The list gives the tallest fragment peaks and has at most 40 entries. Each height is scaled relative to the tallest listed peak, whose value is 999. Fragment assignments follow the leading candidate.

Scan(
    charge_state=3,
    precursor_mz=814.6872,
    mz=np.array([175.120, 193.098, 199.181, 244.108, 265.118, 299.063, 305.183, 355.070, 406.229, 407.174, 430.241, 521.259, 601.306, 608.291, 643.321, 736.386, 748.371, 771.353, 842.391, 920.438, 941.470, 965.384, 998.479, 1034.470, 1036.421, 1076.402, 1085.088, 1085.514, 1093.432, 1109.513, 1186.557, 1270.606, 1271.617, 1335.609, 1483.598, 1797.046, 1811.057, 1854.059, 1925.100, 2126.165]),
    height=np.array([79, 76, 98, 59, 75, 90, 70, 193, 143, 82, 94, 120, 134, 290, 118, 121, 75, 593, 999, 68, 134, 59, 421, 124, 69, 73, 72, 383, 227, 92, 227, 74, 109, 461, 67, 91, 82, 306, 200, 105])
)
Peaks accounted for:
305.183: y3+
406.229: y4+
521.259: y5+
608.291: y6+
771.353: y7+
842.391: y8+
941.470: y9+
998.479: y10+
1085.514: y11+
1186.557: y12+
244.108: b2+
407.174: b3+
965.384: b9+
1036.421: b10+
1093.432: b11+
1076.402: b11-NH3+
1483.598: b15-H2O+
265.118: internal-YT
Proposed peptides:
  WGYANNDSGAGYTSGVAYSDTSAK | 99%
Calculated mass: 2441.0408 Da; Mass error: -0.4 ppm; Matched intensity: 59%; Cleavages seen: 15 of 23; From protein: Maltoporin (lamB, A0A2J7LM08); Neutral mass: 2441.040 Da

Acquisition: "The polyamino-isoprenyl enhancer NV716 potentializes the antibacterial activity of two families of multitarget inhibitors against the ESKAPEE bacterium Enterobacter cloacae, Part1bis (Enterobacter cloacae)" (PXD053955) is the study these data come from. The analysed material came from Enterobacter cloacae. Sample details: strain: ATCC 23355; material: cell lysate; extract: streptavidin enrichment of click-labelled proteins. Enzyme: trypsin. Tandem mass spectra were obtained on Q Exactive Plus. The software merged each recognised isotope cluster into one peak at charge 1.